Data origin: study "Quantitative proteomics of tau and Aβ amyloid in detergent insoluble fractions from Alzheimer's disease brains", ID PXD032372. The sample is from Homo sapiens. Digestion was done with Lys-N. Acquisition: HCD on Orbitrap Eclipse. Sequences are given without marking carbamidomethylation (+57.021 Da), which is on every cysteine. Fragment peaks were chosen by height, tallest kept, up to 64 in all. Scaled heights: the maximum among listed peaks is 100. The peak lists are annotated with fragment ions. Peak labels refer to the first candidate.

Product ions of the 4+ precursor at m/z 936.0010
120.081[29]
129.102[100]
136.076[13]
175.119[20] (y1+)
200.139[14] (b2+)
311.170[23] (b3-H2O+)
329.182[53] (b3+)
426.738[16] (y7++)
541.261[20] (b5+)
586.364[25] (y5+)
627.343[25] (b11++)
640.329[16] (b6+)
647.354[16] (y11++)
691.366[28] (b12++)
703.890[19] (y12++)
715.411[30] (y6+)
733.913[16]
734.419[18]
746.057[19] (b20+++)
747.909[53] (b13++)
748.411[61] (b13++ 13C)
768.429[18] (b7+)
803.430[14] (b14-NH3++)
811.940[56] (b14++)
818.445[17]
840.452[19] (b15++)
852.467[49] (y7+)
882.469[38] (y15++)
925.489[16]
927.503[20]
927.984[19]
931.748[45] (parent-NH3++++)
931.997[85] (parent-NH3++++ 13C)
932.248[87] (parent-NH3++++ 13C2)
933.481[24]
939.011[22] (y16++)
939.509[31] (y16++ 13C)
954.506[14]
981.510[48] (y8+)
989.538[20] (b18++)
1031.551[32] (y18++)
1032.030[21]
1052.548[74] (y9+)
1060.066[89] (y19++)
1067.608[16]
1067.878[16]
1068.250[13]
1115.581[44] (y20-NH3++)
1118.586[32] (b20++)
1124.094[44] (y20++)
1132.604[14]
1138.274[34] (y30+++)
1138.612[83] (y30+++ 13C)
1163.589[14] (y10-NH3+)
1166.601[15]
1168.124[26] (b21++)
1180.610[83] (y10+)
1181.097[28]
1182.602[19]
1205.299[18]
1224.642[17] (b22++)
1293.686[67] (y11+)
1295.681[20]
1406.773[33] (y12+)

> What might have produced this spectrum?
KAEPDVKKLEDQLQGGQLEEVILQAEHELNLAR [99%]

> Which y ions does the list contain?
y1, y5, y6, y7, y8, y9, y10, y11, y12, y15, y16, y18, y19, y20 and y30.